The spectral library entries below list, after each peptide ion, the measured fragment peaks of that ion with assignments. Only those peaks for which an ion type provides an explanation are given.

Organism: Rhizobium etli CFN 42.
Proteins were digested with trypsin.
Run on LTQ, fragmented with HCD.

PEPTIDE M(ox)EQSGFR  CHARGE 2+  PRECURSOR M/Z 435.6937
{120.081, 140} immonium F
{158.093, 89} y1-NH3
{175.120, 432} y1
{213.088, 64} b2-CH4SO
{249.091, 291} a2
{259.076, 115} b2-H2O
{277.086, 112} b2
{288.649, 79} y5-H2O++
{322.189, 138} y2
{341.147, 116} b3-CH4SO
{379.210, 321} y3
{403.695, 478} prec-CH4SO++
{405.145, 82} b3
{427.180, 128} prec-NH3++
{466.243, 999} y4
{576.291, 110} y5-H2O
{577.275, 379} y5-NH3
{594.302, 861} y5
{705.334, 199} y6-H2O
{723.345, 357} y6
Assignment confidence: confident

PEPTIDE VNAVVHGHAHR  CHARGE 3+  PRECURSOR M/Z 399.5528
{110.072, 902} immonium H
{143.119, 331} AV-CO internal
{158.093, 189} y1-NH3
{171.114, 148} AV internal
{175.120, 731} y1
{186.088, 188} NA internal
{195.089, 169} HG internal
{197.093, 120} b2-NH3
{214.120, 200} b2
{237.136, 147} VH internal
{285.156, 298} b3
{312.180, 161} y2
{357.683, 807} y6++
{383.217, 147} y3
{407.217, 336} y7++
{456.752, 130} y8++
{492.271, 186} y9++
{520.279, 232} y4
{540.779, 158} y10-NH3++
{549.292, 171} y10++
{577.299, 999} y5
{714.358, 780} y6
{813.427, 450} y7
Assignment confidence: confident